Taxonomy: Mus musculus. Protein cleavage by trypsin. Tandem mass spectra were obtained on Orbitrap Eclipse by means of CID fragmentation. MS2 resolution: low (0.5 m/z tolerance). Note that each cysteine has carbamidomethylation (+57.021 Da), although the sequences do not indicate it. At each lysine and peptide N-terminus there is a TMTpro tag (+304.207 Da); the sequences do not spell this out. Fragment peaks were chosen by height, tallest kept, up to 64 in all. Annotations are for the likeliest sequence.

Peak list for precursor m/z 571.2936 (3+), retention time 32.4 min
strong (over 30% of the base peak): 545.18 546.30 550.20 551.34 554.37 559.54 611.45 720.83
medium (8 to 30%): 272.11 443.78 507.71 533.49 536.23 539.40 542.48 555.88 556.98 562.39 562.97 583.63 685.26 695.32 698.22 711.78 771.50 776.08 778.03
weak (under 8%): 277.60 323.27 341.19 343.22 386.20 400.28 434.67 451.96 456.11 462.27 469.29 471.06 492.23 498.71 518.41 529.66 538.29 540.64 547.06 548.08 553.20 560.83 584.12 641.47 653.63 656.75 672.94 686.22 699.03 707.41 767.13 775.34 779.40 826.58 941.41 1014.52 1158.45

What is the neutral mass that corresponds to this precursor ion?
Multiplying (m/z − 1.00728) by 3 gives a neutral mass of 1710.859 Da.

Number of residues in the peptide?
Residue count: 15.

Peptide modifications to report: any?
No.

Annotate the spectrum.
272.11 [y(2)], 343.22 [y(3)], 400.28 [y(4)], 554.37 [y(6)], 611.45 [y(7)], 698.22 [y(8)], 826.58 [y(9)], 941.41 [y(10)], 583.63 [y(12)++], 771.50 [b(5)], 443.78 [b(6)++], 1014.52 [b(7)], 507.71 [b(7)++], 1158.45 [b(9)], 685.26 [b(12)++], 720.83 [b(13)++], 536.23 [y(6)-H2O], 542.48 [b(8)-H2O++], 711.78 [b(13)-H2O++], 518.41 [a(3)], 699.03 [y(8) isotope]

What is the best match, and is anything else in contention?
1. GPSPQDQSGPGGAPR (confidence 99%)